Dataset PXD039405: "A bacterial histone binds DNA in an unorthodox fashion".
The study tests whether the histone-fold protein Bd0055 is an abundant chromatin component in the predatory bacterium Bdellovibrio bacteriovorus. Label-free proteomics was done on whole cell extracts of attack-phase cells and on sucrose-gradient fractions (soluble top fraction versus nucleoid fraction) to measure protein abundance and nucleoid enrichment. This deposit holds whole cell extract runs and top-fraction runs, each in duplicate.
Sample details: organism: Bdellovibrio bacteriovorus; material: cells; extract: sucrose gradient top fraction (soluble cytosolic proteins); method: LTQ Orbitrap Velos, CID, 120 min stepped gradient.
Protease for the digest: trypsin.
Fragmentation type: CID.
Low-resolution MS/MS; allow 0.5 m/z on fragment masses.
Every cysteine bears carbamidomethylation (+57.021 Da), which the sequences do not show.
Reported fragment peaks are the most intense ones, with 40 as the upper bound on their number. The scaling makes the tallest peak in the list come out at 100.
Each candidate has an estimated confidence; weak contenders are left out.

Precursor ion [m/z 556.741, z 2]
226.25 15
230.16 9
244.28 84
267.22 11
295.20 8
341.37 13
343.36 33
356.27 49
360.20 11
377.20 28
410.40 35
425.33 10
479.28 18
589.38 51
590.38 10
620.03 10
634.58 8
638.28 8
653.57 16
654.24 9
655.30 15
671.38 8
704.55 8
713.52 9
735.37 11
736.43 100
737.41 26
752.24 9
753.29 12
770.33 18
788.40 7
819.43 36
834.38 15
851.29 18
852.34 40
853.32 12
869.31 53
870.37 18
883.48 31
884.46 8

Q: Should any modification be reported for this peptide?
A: Yes; oxidation on M3.

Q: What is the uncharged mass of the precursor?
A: Neutral mass = 2 × (m/z − 1.00728) = 1111.467 Da.

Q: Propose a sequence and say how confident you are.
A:
  DNM[Oxidation]FMDVPK, confident

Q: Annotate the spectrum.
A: 244.28 = y2, 343.36 = y3, 589.38 = y5, 295.20 = y5(2+), 736.43 = y6, 883.48 = y7, 230.16 = b2, 377.20 = b3, 655.30 = b5, 770.33 = b6, 869.31 = b7, 226.25 = y2-18, 360.20 = b3-17, 638.28 = b5-17, 752.24 = b6-18, 753.29 = b6-17, 851.29 = b7-18, 852.34 = b7-17, 590.38 = y5 M+1, 737.41 = y6 M+1, 853.32 = b7-17 M+1, 870.37 = b7 M+1, 884.46 = y7 M+1

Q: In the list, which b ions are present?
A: b2, b3, b5, b6 and b7.